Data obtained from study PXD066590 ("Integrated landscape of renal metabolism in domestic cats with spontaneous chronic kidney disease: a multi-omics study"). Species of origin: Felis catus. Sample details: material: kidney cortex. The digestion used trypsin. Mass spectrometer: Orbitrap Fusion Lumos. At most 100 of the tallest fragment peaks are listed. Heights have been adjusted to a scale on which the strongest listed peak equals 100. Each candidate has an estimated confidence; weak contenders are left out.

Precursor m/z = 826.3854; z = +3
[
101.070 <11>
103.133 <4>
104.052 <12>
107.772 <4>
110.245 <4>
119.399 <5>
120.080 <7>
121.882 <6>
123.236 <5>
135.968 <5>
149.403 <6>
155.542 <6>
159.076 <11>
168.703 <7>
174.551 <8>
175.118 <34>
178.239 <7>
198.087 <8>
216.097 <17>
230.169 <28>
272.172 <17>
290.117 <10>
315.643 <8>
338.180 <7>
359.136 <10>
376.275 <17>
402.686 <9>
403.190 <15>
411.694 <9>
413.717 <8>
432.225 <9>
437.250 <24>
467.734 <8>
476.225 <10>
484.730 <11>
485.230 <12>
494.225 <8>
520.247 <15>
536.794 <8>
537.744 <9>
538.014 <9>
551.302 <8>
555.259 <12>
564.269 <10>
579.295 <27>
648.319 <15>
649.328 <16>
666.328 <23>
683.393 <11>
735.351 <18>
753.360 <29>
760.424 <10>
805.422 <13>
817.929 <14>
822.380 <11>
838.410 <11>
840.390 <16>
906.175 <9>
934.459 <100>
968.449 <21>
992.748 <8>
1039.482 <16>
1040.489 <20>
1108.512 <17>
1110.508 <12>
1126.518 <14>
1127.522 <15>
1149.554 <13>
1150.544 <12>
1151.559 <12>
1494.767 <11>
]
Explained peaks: {"y1": 175.118, "y2": 338.180, "y3": 437.250, "y5": 649.328, "y8": 934.459, "y8^2+": 467.734, "y10": 1149.554, "b2": 432.225, "b3": 579.295, "b4": 666.328, "b5": 753.360, "b6": 840.390, "b7": 968.449, "b8": 1039.482, "b9": 1126.518, "b4-18": 648.319, "b5-18": 735.351, "b6-18": 822.380, "b9-18": 1108.512, "a3": 551.302, "int AS": 159.076, "int SQ-18": 198.087, "int SQ": 216.097, "int ASM": 290.117, "immonium Q": 101.070, "immonium M": 104.052, "immonium F": 120.080, "whole tag": 230.169, "b8 M+1": 1040.489, "b9 M+1": 1127.522}
First choice: [TMT6plex]-DSFSSSQASMASQPTSPDVYR
Posterior probability: 0.99
Other contenders: none found
Modifications: a TMT 6/10/11-plex tag on the N-terminus
Precursor error: -1.4 ppm
Share of listed intensity explained: 59%
Bond coverage: 14 of 20
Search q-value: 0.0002
Species: Felis catus
Residues whose order the peaks leave open: D1-S2, M10-A11, S12-Q13, P14-S16, P17-D18